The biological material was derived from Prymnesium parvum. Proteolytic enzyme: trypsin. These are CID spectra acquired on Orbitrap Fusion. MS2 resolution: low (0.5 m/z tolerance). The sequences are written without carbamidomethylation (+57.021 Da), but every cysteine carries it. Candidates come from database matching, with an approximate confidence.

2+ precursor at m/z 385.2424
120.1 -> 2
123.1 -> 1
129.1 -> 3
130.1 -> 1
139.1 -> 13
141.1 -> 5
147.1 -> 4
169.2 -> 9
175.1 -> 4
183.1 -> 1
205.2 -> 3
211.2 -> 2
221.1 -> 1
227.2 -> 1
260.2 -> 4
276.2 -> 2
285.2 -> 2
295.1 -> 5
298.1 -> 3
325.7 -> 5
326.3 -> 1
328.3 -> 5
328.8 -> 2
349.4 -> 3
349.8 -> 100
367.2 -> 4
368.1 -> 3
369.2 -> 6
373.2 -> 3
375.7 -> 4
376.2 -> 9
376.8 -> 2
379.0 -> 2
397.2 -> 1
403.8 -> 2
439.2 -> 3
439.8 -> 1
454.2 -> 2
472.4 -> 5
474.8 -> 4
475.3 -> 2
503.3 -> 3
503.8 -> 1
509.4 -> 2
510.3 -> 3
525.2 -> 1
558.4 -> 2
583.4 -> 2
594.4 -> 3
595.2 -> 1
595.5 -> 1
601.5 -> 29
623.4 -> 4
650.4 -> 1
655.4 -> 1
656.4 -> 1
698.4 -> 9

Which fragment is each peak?
147.1 y1 +K, 260.2 y2 +L, 373.2 y3 +I, 472.4 y4 +V, 601.5 y5 +E, 698.4 y6 +P, 349.8 y6++, 169.2 b2 +AP, 298.1 b3 +E, 510.3 b5 +VI, 623.4 b6 +L, 129.1 y1-H2O, 141.1 a2, 376.2 p-H2O++

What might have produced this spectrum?
APEVILK [0.99]